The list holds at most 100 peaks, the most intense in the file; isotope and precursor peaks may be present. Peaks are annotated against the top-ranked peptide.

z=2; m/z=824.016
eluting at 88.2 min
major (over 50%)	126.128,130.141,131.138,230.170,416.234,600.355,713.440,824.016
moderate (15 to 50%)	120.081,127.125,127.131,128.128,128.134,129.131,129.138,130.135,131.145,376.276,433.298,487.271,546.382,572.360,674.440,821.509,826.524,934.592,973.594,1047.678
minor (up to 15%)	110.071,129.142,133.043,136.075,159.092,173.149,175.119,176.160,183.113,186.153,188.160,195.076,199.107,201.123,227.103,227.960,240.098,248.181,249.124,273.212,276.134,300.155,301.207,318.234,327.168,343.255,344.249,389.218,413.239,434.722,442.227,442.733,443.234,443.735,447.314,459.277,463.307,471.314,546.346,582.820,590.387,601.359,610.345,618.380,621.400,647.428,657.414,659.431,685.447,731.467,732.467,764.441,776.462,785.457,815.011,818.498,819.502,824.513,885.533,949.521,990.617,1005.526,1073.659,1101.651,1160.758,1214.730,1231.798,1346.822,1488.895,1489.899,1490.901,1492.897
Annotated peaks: reporter ion (131.138); b_4 (600.355); reporter ion (130.141); b_5 (713.440); tag ion (230.170); b_2 (416.234); prec^2 (824.016); reporter ion (126.128); reporter ion (127.131); reporter ion (128.128); reporter ion (129.138); b_3 (487.271); reporter ion (131.145); reporter ion (129.131); reporter ion (130.135); reporter ion (128.134); reporter ion (127.125); b_6 (826.524); y_5 (821.509); y_2 (433.298); y_6 (934.592); imm. F (120.081); y_3 (546.382); y_7 (1047.678); y_1 (376.276); a_4 (572.360); y_4 (674.440); b_7 (973.594); b_8 (1101.651); b_1 (301.207); a_1 (273.212); a_3 (459.277); y_9 (1231.798); y_4-17 (657.414); y_8 (1160.758); a_5 (685.447); DAII internal (413.239); y_10 (1346.822); prec-18^2 (815.011); FQ internal (276.134); b_9 (1214.730); b_4 M+1 (601.359); prec^2 M+1 (824.513); DAI internal (300.155); a_8 (1073.659); IFQ internal (389.218); reporter ion (129.142)
Best candidate: (tmt)-ADAIIIFQLGK(tmt)
Probability correct: 0.99
Mods: a TMT 6/10/11-plex tag on the N-terminus and a TMT 6/10/11-plex tag on K11; Elemental formula: C72[13C]8H133N15[15N]2O19; Calculated monoisotopic mass: 1646.0173 Da; Intensity explained: 84%; Source protein: E3 SUMO-protein ligase RanBP2 (Nup358, A0A0B4K7J2); Residues: 639-649; Taxon: Drosophila melanogaster; Precursor neutral mass: 1646.017 Da

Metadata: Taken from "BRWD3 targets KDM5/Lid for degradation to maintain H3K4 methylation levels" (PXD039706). The specimen is from Drosophila melanogaster. Sample conditions: material: embryos; time: 18-24 h after egg laying; extract: anti-HA immunoprecipitation; mixed conditions: BRWD3-HA IP and Oregon-R control IP, 3 replicates each. For digestion, trypsin was used. Mass spectrometer: Orbitrap Fusion. Fragmentation method: HCD.